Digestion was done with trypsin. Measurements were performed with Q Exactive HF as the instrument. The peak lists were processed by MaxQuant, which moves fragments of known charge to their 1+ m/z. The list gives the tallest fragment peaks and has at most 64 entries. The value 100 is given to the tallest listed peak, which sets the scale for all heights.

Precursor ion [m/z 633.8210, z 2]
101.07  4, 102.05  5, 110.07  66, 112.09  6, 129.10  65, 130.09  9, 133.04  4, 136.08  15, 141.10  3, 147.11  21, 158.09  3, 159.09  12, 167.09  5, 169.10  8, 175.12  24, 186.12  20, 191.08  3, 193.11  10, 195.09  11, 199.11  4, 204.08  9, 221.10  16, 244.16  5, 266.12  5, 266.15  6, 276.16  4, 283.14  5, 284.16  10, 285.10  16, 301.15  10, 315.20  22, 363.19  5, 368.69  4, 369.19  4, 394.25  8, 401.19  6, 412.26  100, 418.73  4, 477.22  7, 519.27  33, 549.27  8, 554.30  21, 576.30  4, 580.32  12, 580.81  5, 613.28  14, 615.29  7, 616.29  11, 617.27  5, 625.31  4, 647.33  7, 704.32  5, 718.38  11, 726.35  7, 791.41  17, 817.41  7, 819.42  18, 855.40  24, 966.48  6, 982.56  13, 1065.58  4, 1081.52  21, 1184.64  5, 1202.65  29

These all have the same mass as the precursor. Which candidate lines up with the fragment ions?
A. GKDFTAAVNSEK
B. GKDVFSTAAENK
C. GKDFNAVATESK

GKDFTAAVNSEK (A).

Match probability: 0.99
What each peak is:
mz,ion
129.10,y1-H2O
147.11,y1
1081.52,y10
186.12,b2
819.42,y8
718.38,y7
301.15,b3
130.09,y1-NH3
549.27,b5
169.10,b2-NH3
647.33,y6
477.22,y4
966.48,y9
102.05,imm(E)
363.19,y3
283.14,b3-H2O
576.30,y5
276.16,y2
625.31,precursor-NH3^2